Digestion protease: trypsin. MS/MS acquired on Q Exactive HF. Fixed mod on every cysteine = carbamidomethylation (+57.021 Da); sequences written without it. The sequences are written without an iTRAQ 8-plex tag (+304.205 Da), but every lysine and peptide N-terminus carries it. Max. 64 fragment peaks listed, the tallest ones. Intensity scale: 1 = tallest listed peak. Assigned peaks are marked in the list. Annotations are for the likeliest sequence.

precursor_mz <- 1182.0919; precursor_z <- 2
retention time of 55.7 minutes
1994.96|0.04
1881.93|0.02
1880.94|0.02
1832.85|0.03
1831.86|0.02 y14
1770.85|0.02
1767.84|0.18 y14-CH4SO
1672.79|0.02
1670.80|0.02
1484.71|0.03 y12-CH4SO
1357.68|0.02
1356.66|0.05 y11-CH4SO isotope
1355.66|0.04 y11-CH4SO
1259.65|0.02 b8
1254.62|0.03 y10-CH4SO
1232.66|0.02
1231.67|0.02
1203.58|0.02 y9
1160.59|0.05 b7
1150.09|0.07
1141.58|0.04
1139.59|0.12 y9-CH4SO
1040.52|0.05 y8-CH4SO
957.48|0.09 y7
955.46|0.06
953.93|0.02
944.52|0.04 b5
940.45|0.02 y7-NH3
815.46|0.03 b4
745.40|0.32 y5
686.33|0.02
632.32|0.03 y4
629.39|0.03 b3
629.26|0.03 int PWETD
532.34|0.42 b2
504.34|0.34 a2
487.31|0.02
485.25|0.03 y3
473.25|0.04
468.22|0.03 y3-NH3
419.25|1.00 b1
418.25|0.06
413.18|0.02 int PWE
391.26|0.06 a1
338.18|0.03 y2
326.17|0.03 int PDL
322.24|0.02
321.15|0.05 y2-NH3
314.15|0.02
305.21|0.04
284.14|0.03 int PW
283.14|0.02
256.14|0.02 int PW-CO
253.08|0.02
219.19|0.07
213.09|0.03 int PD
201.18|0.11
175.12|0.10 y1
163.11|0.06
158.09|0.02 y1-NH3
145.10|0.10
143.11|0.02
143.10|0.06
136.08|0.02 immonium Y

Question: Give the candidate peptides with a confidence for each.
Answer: NLPWETDVM(+15.99)PDLFFYR
Estimated confidence: firm
Also possible: none

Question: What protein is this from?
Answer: Small ribosomal subunit protein uS2 (A0A345ZA00), residues 192 to 207; number of other genes with the same peptide: 3.

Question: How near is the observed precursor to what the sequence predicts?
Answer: Compared with the calculated m/z (1182.0878), the error amounts to +3.5 ppm.

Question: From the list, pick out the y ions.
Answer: y1, y2, y3, y4, y5, y7, y9 and y14.